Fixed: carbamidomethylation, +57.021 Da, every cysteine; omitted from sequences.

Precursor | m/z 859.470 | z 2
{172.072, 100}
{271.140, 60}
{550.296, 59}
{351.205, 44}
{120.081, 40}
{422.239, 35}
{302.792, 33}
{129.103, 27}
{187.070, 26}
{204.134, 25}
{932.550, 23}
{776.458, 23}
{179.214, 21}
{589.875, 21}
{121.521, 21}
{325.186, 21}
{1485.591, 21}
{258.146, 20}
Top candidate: GNVVDMAVGVIIGAAFGK (90%)
Formula: C77H128N20O22S; Calculated mass: 1716.9233 Da; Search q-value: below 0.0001; Protein's organism: Proteus mirabilis; Observed mass: 1716.925 Da
Assigned peaks: 172.072 b(2); 271.140 b(3); 550.296 y(6); 351.205 y(3); 120.081 imm(F); 422.239 y(4); 129.103 y(1)-H2O; 204.134 y(2); 932.550 y(10); 776.458 y(8)

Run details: Species in the dataset: Candida albicans and Proteus mirabilis HI4320. Conditions of this sample: strain: HI4320; medium: KBM cell culture medium; treatment: none (unconditioned medium); time: 5 h. Protein digestion was performed with trypsin. The measurements were made on Q Exactive HF.